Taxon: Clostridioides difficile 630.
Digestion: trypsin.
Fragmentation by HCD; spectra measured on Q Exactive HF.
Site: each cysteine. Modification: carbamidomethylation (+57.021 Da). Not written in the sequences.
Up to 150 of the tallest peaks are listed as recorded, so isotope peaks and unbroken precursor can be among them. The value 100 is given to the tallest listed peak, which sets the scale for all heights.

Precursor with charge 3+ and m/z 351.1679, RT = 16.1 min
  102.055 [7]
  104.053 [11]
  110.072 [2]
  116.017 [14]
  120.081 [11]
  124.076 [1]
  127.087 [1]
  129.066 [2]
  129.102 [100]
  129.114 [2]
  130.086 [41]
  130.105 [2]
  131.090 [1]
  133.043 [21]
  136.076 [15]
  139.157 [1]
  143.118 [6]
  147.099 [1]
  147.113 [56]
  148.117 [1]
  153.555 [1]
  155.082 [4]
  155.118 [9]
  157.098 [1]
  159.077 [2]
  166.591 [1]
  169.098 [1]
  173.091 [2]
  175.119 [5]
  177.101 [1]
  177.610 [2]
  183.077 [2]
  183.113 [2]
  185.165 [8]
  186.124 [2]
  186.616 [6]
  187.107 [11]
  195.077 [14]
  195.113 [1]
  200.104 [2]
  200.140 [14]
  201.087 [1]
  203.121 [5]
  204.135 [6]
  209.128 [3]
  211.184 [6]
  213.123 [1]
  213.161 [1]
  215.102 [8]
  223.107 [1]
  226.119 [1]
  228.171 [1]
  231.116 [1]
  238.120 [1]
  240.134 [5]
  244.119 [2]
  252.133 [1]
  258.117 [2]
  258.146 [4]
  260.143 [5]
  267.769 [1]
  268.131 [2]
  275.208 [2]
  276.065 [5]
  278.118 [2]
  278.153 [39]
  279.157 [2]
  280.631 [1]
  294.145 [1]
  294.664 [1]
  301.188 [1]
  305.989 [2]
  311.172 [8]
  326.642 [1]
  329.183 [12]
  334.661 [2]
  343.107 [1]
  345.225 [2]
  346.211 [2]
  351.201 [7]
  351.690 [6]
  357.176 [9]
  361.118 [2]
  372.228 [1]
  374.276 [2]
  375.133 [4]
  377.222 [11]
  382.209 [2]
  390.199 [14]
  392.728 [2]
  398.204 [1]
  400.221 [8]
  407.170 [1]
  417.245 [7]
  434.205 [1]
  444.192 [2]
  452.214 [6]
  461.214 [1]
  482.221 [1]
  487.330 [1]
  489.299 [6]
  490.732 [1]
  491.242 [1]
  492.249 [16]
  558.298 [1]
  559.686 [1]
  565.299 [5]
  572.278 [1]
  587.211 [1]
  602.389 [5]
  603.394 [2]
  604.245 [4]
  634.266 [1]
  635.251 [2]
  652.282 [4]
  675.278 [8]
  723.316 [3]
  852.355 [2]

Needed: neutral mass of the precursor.
From (m/z − 1.00728) × 3 we get 1050.482 Da.

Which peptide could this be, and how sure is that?
AKEACDVMK
Conf.: 0.99
Runners-up: -

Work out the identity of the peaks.
147.113 y1, 278.153 y2, 377.222 y3, 492.249 y4, 652.282 y5, 326.642 y5++, 723.316 y6, 852.355 y7, 490.732 y8++, 200.140 b2, 329.183 b3, 400.221 b4, 280.631 b5++, 675.278 b6, 129.102 y1-H2O, 130.086 y1-NH3, 260.143 y2-H2O, 634.266 y5-H2O, 635.251 y5-NH3, 482.221 y8-NH3++, 183.113 b2-NH3, 311.172 b3-H2O, 382.209 b4-H2O, 444.192 b8-H2O++, 301.188 a3, 343.107 EAC-H2O internal, 361.118 EAC internal, 375.133 CDV internal, 102.055 imm E, 104.053 imm M, 133.043 imm C(cam), 130.105 y1-H2O iso1, 131.090 y1-NH3 iso1, 148.117 y1 iso1, 279.157 y2 iso1